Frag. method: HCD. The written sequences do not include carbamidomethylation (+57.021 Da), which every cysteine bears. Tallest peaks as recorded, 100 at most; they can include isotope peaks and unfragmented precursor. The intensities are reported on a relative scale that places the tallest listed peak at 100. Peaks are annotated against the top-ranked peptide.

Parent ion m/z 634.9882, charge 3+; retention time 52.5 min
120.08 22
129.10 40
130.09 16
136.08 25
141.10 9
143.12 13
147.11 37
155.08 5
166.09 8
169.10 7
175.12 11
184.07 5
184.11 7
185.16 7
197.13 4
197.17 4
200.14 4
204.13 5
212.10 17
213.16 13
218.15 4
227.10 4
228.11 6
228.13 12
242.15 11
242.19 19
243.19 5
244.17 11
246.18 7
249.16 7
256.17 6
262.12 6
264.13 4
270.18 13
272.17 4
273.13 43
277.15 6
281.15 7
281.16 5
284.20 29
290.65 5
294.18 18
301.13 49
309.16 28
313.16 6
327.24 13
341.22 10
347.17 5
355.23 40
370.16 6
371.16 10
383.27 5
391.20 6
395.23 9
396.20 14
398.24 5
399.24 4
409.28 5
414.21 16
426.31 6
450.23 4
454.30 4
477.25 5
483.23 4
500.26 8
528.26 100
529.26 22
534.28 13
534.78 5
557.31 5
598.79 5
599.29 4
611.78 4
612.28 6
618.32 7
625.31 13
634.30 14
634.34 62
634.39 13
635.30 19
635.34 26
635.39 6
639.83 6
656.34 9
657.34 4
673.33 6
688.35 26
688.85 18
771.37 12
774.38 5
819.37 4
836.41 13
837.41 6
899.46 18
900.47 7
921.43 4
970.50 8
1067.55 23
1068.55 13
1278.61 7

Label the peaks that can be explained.
120.08 (F immonium) | 129.10 (y1-H2O) | 130.09 (y1-NH3) | 136.08 (Y immonium) | 141.10 (internal PA-CO) | 147.11 (y1) | 169.10 (internal PA) | 184.11 (internal NP-CO) | 200.14 (internal AK) | 212.10 (internal NP) | 228.13 (internal IN) | 262.12 (internal NF) | 273.13 (a2) | 277.15 (y2-NH3) | 294.18 (y2) | 301.13 (b2) | 309.16 (internal NPP) | 313.16 (b5++) | 391.20 (internal YIN) | 395.23 (y3) | 396.20 (b3-H2O) | 414.21 (b3) | 450.23 (y7++) | 477.25 (internal PPNPA) | 500.26 (a4) | 528.26 (b4) | 529.26 (b4 M+1) | 534.28 (y9++) | 534.78 (y9++ M+1) | 625.31 (b5) | 639.83 (y11++) | 656.34 (y5) | 673.33 (internal PAKDNF) | 688.35 (y12++) | 688.85 (y12++ M+1) | 771.37 (y6) | 819.37 (b7-NH3) | 836.41 (b7) | 837.41 (b7 M+1) | 899.46 (y7) | 900.47 (y7 M+1) | 970.50 (y8) | 1067.55 (y9) | 1068.55 (y9 M+1)

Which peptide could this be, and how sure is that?
  HYINPPNPAKDNFTFK	99%

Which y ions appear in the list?
y1, y2, y3, y5, y6, y7, y8, y9, y11 and y12.